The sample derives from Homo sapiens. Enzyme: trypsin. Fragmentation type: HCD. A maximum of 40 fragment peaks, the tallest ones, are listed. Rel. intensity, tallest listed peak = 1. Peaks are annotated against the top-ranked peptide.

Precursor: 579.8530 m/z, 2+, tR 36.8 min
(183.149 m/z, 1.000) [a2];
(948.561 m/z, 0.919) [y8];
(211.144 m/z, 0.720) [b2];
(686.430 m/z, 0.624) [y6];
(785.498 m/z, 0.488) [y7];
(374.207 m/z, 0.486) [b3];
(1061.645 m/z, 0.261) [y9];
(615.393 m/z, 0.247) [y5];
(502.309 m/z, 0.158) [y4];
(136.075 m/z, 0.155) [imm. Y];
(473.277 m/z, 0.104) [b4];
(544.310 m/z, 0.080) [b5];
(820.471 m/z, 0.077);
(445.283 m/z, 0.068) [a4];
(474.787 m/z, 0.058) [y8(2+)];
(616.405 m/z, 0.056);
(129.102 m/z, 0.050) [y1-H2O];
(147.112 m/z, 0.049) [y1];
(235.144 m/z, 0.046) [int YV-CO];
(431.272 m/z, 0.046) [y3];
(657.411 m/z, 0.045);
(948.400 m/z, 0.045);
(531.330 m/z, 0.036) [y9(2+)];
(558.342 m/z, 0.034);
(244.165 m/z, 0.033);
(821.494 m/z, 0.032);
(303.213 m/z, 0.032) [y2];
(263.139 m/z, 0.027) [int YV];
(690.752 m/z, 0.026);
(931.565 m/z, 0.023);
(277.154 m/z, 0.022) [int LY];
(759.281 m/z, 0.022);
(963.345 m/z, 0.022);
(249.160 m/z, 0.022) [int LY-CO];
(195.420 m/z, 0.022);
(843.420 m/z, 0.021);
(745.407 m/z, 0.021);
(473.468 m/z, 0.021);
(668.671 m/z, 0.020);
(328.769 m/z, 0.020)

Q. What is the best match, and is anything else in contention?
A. PLYVALAQRK
Assignment confidence: almost certain, 99%